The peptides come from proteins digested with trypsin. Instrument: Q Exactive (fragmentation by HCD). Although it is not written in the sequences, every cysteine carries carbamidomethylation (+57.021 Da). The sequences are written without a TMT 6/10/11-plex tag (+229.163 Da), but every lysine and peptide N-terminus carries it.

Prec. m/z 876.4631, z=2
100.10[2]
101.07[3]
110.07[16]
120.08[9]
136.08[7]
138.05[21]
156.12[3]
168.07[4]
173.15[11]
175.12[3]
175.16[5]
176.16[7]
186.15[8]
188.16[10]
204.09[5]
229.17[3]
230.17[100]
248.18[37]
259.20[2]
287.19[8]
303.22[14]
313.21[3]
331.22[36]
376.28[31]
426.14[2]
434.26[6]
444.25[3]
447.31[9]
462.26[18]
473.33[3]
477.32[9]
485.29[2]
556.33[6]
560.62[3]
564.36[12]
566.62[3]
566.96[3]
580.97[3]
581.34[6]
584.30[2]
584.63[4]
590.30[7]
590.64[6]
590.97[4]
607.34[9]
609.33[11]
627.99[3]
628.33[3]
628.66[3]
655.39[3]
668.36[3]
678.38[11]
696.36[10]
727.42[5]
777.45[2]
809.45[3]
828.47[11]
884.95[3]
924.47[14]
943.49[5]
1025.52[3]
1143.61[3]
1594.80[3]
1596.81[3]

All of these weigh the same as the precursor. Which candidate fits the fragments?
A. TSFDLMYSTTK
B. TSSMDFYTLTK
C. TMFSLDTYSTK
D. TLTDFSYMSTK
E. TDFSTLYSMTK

C

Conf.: 90%
Assignments: 120.08 [imm. F], 136.08 [imm. Y], 230.17 [cleaved tag], 303.22 [a1], 331.22 [b1], 376.28 [y1], 434.26 [a2], 444.25 [b2-H2O], 462.26 [b2], 477.32 [y2], 564.36 [y3], 581.34 [a3], 609.33 [b3], 668.36 [a4], 696.36 [b4], 727.42 [y4], 809.45 [b5], 828.47 [y5], 924.47 [b6], 943.49 [y6], 1025.52 [b7], 1143.61 [y8]